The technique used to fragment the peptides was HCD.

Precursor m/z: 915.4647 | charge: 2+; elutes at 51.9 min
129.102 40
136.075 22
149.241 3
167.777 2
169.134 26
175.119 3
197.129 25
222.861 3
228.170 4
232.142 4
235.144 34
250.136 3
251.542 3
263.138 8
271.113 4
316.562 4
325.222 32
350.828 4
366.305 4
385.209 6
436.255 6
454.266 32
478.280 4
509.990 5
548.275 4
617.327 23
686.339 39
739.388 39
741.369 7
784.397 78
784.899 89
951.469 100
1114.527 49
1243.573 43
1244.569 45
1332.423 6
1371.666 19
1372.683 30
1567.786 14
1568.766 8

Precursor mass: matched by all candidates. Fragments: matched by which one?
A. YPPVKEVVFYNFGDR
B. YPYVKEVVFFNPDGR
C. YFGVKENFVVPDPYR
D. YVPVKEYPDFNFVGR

Answer: D (YVPVKEYPDFNFVGR).

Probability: 99%
What each peak is:
ion	m/z
y1 +R	175.119
y2 +G	232.142
y4 +FV	478.280
y6 +FN	739.388
y8 +PD	951.469
y9 +Y	1114.527
y10 +E	1243.573
y11 +K	1371.666
y11++	686.339
y13 +PV	1567.786
y13++	784.397
b2 +YV	263.138
a2	235.144
internal VP-CO	169.134
internal VP	197.129
internal VK	228.170
internal PVK	325.222
internal PVKE	454.266
internal PVKEY	617.327
Imm-Y	136.075
y13++ iso1	784.899
y10 iso1	1244.569